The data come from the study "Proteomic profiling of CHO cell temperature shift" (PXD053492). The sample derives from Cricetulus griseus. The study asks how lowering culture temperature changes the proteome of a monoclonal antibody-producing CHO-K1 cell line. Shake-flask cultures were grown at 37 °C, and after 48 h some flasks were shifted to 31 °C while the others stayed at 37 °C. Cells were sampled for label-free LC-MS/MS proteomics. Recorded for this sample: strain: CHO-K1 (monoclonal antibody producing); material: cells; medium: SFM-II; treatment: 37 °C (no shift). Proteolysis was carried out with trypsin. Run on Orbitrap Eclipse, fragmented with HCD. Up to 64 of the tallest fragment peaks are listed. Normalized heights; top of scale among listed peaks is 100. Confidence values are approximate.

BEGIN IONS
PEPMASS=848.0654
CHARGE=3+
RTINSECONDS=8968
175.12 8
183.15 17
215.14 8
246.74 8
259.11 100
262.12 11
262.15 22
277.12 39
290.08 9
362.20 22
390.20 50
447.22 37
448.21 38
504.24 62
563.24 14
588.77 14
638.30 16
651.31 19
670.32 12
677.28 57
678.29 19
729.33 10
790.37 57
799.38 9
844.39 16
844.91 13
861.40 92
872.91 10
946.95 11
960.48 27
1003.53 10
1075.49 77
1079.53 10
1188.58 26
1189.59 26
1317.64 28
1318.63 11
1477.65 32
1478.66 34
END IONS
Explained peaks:
175.12	y1
262.15	y2
448.21	y4
563.24	y5
677.28	y6
790.37	y7
861.40	y8
960.48	y9
1075.49	y10
1188.58	y11
1317.64	y12
1477.65	y13
844.39	y15²⁺
872.91	y16²⁺
277.12	b2
390.20	b3
447.22	b4
504.24	b5
651.31	b6
259.11	b2-H2O
362.20	a3
262.12	int(GGF)
290.08	int(C(cam)E)
1189.59	y11+i
1478.66	y13+i
Proposed peptide: (ac)-SFLGGFFGPIC(cam)EIDVALNDGESR
Confidence: confident, 99%
Next best: none found
PTMs: acetylation on the N-terminus and carbamidomethylation on C11
Formula: C113H168N28O37S
Calculated mass: 2541.1846 Da
Explained intensity: 84%
Cleavages seen: 19 of 22
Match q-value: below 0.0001
Protein: VPS26 retromer complex component A (Vps26a, A0A8C2LYK8)
Protein's organism: Cricetulus griseus
Observed mass: 2541.174 Da
Order not fixed by the main ion series: S1-F2, P9-I10, G20-E21